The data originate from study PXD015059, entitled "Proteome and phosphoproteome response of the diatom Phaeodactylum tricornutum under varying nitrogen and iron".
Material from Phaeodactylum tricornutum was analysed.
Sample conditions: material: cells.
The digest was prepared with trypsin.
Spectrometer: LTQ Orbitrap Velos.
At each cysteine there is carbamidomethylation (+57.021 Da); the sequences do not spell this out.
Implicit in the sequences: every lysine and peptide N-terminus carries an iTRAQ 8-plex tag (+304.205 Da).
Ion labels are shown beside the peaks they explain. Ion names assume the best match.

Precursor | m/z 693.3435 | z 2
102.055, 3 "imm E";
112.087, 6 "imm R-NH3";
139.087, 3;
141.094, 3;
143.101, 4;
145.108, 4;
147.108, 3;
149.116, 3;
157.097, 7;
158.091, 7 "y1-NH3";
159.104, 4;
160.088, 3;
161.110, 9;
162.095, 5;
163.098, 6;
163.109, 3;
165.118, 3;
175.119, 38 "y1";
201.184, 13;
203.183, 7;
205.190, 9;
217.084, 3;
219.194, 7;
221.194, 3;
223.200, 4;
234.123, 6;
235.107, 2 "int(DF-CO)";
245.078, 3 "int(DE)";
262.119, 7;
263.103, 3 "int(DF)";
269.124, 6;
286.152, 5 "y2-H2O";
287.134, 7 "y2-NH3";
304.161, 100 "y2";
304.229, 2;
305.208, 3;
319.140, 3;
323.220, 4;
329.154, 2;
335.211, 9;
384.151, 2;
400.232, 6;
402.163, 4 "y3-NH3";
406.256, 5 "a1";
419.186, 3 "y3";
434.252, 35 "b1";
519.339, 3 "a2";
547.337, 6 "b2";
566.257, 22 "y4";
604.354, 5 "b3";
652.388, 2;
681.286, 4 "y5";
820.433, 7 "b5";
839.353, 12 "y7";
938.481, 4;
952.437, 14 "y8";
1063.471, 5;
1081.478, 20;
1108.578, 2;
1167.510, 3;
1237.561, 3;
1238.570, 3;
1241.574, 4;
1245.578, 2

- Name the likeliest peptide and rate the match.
  1. ELGTDFDER (very strong)